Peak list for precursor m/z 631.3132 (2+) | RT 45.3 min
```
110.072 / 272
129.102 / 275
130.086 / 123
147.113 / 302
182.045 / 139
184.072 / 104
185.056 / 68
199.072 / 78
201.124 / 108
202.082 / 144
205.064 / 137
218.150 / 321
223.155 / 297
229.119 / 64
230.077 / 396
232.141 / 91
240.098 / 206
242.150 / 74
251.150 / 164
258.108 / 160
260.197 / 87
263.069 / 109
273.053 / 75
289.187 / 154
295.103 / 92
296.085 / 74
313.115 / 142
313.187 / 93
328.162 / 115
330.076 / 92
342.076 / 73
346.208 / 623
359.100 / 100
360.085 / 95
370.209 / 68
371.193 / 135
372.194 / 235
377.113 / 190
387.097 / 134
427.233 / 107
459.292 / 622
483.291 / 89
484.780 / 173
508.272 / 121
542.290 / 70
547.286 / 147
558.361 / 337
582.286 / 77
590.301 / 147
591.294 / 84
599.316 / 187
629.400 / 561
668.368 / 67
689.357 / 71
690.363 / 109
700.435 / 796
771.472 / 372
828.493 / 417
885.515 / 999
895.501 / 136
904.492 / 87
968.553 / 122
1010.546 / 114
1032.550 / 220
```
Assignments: y1 at 147.113, y2 at 218.150, y3 at 289.187, y4 at 346.208, y5 at 459.292, y6 at 558.361, y7 at 629.400, y8 at 700.435, y9 at 771.472, y10 at 828.493, y11 at 885.515, y12 at 1032.550, b2 at 230.077, b3 at 377.113, y1-H2O at 129.102, y1-NH3 at 130.086, y2-NH3 at 201.124, y12-CH4SO at 968.553, b3-CH4SO at 313.115, b3-H2O at 359.100, b3-NH3 at 360.085, a2 at 202.082, prec-CH4SO++ at 599.316, int M[+15.9949]G at 205.064, int AAV at 242.150, int DM[+15.9949] at 263.069, int AAAV at 313.187
Candidate: NDM[+15.9949]GGAAAVLGAAK (confidence 0.99)
Modified residues: oxidation on M3
Molecular formula: C51H88N16O19S
Intensity explained: 64%
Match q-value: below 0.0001
Stretches of unproven order: N1-D2

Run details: Sampled organism(s): Solanum lycopersicum. Sample details: strain: Micro-Tom; material: stamens from 10 mm floral buds. Enzyme: trypsin. Instrument of acquisition: Q Exactive.